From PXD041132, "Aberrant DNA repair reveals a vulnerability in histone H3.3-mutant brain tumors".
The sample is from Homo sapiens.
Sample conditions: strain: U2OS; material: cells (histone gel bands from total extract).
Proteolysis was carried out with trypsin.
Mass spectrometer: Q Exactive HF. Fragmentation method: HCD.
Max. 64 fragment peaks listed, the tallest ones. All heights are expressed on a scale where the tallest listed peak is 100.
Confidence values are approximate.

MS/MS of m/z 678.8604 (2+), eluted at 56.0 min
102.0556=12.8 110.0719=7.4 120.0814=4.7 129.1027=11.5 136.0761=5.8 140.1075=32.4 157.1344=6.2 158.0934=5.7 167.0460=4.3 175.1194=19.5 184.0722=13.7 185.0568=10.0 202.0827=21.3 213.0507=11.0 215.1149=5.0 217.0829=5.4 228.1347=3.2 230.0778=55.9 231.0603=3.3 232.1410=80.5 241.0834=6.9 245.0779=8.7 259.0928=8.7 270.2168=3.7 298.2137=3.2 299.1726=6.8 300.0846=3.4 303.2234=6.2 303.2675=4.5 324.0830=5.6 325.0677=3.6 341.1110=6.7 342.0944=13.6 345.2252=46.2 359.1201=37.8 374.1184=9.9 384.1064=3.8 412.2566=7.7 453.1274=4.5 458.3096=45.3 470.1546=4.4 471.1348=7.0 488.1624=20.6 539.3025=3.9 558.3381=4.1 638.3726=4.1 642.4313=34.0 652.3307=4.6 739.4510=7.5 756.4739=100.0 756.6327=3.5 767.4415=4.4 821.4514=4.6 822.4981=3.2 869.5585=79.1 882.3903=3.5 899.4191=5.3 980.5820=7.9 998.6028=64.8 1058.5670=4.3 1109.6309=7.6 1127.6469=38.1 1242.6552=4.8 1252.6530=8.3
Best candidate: NDEELNK(prop)LLGR (90%)
Mods: propionylation on K7; Chemical formula: C57H97N17O21; Calculated mass: 1355.7045 Da; Error: +1.3 ppm; Intensity explained: 82%; Bonds covered: 9 of 10; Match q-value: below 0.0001; Neutral mass: 1355.706 Da; Residues the ladder does not order: N1-D2
Peak annotations:
mz,ion
102.0556,imm E
158.0934,y1-NH3
175.1194,y1
202.0827,a2
213.0507,b2-NH3
215.1149,y2-NH3
217.0829,int DE-CO
228.1347,int LN
230.0778,b2
232.1410,y2
241.0834,int EE-H2O
245.0779,int DE
259.0928,int EE
270.2168,int K(prop)L-CO
298.2137,int K(prop)L
299.1726,int NK(prop)
341.1110,b3-H2O
342.0944,b3-NH3
345.2252,y3
359.1201,b3
374.1184,int DEE
412.2566,int LNK(prop)
458.3096,y4
470.1546,b4-H2O
471.1348,b4-NH3
488.1624,b4
642.4313,y5
739.4510,y6-NH3
756.4739,y6
869.5585,y7
882.3903,b7-NH3
899.4191,b7
980.5820,y8-H2O
998.6028,y8
1109.6309,y9-H2O
1127.6469,y9